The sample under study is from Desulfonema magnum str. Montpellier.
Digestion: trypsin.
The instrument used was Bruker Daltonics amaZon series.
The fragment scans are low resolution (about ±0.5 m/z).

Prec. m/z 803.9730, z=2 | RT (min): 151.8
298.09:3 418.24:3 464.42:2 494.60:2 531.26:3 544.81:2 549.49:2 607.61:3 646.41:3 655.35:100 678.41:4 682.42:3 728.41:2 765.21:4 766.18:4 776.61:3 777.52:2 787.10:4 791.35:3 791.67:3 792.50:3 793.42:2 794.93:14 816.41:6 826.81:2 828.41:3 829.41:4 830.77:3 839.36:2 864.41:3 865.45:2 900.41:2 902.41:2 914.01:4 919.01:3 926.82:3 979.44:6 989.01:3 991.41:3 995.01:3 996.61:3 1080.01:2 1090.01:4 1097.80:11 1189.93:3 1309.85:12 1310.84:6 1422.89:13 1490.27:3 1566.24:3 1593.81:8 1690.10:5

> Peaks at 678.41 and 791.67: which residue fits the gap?
The spacing comes out at 113.26. That corresponds to leucine or isoleucine (L/I), residue mass 113.08.

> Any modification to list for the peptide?
None.

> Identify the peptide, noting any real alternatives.
ALLPDPAIATLIENR, 99%

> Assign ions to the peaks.
b3 = 298.09; y3 = 418.24; y4 = 531.26; y10^2 = 549.49; y12^2 = 655.35; b7 = 678.41; y6-NH3 = 728.41; b8 = 791.67; parent-H2O^2 = 794.93; y7 = 816.41; y10 = 1097.80; b12 = 1189.93; y12 = 1309.85; y12+i = 1310.84; y13 = 1422.89

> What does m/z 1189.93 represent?
The identity of the m/z 1189.93 peak is b12: the first 12 residues (ALLPDPAIATLI), charge 1+.

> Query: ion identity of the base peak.
The ion observed at m/z 655.35 is y12^2. It represents the last 12 residues (PDPAIATLIENR), charge 2+.